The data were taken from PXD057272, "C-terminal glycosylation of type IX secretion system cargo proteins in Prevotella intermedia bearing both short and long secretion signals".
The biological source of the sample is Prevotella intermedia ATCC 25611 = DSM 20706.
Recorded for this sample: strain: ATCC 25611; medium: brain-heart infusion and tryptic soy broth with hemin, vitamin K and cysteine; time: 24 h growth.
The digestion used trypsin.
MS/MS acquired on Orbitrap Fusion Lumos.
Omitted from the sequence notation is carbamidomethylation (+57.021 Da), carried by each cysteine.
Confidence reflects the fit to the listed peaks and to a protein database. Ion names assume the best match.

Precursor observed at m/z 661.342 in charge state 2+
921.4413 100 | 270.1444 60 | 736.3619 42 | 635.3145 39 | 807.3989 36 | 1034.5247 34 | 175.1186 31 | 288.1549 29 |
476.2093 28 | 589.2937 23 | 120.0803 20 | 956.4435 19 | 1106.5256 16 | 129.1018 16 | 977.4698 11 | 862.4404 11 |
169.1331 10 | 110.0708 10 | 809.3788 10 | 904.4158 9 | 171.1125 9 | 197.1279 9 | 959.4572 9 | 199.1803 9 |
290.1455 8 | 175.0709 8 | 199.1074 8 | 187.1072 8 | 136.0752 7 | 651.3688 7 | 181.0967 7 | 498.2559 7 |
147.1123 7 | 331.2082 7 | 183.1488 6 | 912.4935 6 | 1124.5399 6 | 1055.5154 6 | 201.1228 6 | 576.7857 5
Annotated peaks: {"y(8)": 921.4413, "b(3)-H2O": 270.1444, "y(6)": 736.3619, "y(7)": 807.3989, "y(9)": 1034.5247, "y(1)": 175.1186, "b(3)": 288.1549, "y(4)": 476.2093, "y(5)": 589.2937, "F immonium": 120.0803, "y(8)-NH3": 904.4158, "int. IG": 171.1125, "y(2)": 290.1455, "b(2)": 175.0709, "b(5)-NH3": 498.2559, "int. SL": 201.1228}
Candidate sequences:
- SSLINAFIGEDR | 0.99
Elemental formula: C57H92N16O20 | Calculated monoisotopic mass: 1320.6674 Da | Matched intensity: 65% | Backbone bonds with an ion: 9 of 11 | From protein: GTPase Der (der, A0A0S3ULG1) | Protein positions: 189-200 | Neutral mass: 1320.669 Da | Stretches of unproven order: G9-E10